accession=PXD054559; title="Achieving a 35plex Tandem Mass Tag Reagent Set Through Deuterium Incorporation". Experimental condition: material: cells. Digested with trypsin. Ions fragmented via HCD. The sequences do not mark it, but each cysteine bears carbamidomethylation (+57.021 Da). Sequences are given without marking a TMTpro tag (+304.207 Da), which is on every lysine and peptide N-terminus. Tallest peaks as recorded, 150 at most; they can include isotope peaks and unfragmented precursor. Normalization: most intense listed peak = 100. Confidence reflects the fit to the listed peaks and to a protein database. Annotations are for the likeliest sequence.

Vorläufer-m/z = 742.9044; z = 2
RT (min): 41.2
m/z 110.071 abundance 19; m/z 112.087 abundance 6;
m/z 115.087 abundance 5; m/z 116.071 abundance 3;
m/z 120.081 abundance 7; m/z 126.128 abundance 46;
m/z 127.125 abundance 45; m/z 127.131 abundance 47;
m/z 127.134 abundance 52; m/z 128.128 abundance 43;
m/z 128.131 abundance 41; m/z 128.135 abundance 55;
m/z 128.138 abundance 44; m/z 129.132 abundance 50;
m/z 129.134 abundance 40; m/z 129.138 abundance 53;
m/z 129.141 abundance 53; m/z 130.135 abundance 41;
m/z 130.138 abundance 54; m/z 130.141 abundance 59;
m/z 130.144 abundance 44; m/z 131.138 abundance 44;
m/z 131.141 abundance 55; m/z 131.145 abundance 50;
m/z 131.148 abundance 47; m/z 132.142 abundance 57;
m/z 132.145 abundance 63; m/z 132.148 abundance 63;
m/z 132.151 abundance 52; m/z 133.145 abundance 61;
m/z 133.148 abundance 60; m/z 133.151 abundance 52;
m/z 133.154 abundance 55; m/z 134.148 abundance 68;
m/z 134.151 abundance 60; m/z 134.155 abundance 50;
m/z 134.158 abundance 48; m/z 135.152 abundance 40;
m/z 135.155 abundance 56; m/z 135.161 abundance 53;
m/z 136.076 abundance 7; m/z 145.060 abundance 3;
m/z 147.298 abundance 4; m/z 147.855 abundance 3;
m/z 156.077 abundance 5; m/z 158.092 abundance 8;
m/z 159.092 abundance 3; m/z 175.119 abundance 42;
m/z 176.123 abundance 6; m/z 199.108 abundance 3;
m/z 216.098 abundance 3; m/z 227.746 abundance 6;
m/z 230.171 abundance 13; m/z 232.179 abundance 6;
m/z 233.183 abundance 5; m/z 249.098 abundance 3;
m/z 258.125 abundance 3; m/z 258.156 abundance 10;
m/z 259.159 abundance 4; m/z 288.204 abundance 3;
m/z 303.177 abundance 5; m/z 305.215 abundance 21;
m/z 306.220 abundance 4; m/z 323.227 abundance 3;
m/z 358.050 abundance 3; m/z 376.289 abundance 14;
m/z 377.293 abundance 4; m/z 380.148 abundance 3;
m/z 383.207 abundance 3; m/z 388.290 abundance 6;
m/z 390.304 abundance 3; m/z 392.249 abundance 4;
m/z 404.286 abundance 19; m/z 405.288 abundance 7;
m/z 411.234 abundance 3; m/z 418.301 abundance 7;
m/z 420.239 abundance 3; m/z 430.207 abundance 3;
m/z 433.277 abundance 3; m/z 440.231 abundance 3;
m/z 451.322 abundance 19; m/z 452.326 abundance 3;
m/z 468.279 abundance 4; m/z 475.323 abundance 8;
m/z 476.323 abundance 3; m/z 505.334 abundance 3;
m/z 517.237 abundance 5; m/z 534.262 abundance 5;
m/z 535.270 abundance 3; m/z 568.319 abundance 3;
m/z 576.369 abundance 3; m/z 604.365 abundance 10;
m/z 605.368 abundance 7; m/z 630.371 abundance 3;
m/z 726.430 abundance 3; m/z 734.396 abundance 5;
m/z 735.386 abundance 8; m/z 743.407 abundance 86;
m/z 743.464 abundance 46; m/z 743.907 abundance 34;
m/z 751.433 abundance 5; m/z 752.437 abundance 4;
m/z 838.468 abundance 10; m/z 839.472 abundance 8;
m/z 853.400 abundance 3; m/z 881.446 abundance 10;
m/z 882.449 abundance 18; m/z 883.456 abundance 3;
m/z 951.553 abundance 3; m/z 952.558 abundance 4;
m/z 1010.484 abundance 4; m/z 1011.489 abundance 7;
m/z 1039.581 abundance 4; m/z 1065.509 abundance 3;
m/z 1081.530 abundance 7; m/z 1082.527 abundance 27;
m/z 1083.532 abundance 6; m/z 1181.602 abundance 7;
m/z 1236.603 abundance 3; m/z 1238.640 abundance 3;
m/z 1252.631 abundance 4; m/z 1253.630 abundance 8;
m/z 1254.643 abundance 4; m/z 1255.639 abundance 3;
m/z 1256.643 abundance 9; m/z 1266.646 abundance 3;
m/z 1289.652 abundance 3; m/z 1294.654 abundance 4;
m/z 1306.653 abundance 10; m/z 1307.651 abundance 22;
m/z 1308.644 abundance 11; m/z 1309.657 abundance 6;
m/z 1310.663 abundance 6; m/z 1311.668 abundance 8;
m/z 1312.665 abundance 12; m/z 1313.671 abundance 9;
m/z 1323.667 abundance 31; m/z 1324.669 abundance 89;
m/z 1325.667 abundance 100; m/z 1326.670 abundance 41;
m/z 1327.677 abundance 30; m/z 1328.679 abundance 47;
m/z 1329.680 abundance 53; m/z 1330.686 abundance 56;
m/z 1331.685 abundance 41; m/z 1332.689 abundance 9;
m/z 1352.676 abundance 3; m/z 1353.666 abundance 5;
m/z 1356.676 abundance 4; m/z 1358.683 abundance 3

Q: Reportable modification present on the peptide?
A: No.

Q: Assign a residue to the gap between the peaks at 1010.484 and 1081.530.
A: Gap 71.046: alanine (A), residue mass 71.037.

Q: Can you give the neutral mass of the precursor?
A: 1483.794 Da, i.e. (m/z − 1.00728) × 2.

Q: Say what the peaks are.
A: y1 +R 175.12, y2 +Q 303.18, y5 +SGS 534.26, y8 +FSL 881.45, y9 +E 1010.48, y10 +A 1081.53, b1 +V 404.29, b2 +A 475.32, b3 +E 604.37, b4 +F 751.43, b5 +S 838.47, b6 +L 951.55, y1-NH3 158.09, y4-NH3 430.21, y5-NH3 517.24, a1 376.29, a3 576.37, precursor-NH3++ 734.40, R-NH3 immonium 112.09, F immonium 120.08, cleaved tag 305.22, reporter 126.13, reporter 127.13, reporter 127.13, reporter 127.13, reporter 128.13, reporter 128.13, reporter 128.14, reporter 128.14, reporter 129.13, reporter 129.13, reporter 129.14, reporter 129.14, reporter 130.14, reporter 130.14, reporter 130.14, reporter 130.14, reporter 131.14, reporter 131.14, reporter 131.15, reporter 131.15, reporter 132.14, reporter 132.15, reporter 132.15, reporter 132.15, reporter 133.15, reporter 133.15, reporter 133.15, reporter 133.15, reporter 134.15, reporter 134.15, reporter 134.16, reporter 134.16, reporter 135.15, reporter 135.16, reporter 135.16, y1 iso1 176.12, cleaved tag iso1 306.22, a1 iso1 377.29, b1 iso1 405.29, b2 iso1 476.32, y5 iso1 535.27, b3 iso1 605.37, b4 iso1 752.44, b5 iso1 839.47

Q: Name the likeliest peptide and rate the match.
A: VAEFSLSGSQR - 99%

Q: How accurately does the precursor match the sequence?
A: The deviation from the calculated m/z of 742.9050 is -0.9 ppm.

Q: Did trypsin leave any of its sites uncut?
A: Zero.

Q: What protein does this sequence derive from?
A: Unhealthy ribosome biogenesis protein 2 homolog (URB2, Q14146), residues 107 to 117.